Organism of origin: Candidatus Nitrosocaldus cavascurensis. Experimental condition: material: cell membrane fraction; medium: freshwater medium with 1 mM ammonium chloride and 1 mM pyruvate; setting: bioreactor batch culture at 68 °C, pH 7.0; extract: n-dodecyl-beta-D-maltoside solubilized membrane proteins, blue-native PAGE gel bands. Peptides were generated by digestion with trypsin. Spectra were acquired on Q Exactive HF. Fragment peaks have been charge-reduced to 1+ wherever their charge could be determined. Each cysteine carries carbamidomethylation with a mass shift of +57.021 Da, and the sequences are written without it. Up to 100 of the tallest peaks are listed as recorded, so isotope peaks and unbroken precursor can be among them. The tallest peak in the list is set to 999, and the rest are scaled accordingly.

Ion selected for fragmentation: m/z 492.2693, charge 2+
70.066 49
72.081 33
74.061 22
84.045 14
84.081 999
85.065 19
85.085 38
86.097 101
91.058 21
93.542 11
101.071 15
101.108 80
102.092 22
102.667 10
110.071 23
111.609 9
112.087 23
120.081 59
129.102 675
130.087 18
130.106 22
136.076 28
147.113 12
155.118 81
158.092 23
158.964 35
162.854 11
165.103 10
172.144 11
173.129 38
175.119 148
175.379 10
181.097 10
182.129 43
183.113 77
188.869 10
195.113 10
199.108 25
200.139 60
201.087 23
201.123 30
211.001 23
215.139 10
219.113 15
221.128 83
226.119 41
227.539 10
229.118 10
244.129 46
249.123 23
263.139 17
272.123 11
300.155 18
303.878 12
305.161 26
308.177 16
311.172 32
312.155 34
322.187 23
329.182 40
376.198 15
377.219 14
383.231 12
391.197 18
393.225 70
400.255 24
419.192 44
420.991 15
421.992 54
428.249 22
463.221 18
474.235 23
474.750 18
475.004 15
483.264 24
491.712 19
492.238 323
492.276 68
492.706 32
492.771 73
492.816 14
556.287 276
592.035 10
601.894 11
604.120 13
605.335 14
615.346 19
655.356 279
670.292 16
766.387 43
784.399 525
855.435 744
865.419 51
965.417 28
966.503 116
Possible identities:
  KAEVYAFR (99%)
Mods: none
Calculated mass: 982.5236 Da
Mass error: +0.4 ppm
Share of listed intensity explained: 61%
Cleavages seen: 7 of 7
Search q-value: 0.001
From protein: Uncharacterized protein (NCAV_1181, A0A2K5ARR9)
Location: 196-203
Protein's organism: Candidatus Nitrosocaldus
Observed mass: 982.524 Da
What each peak is:
y1: 175.119
y2: 322.187
y3: 393.225
y4: 556.287
y5: 655.356
y6: 784.399
y7: 855.435
b2: 200.139
b3: 329.182
b4: 428.249
y1-NH3: 158.092
y2-NH3: 305.161
y3-NH3: 376.198
y6-H2O: 766.387
b2-H2O: 182.129
b2-NH3: 183.113
b3-H2O: 311.172
b3-NH3: 312.155
a1: 101.108
a2: 172.144
a4: 400.255
prec-H2O^2: 483.264
internal AE: 201.087
internal EV-CO: 201.123
internal AF: 219.113
internal EV: 229.118
internal VY: 263.139
internal AEV: 300.155
internal AEVY: 463.221
immonium V: 72.081
immonium E-H2O: 84.045
immonium K-NH3: 84.081
immonium R-NH3: 112.087
immonium F: 120.081
immonium Y: 136.076
immonium K-NH3+i: 85.085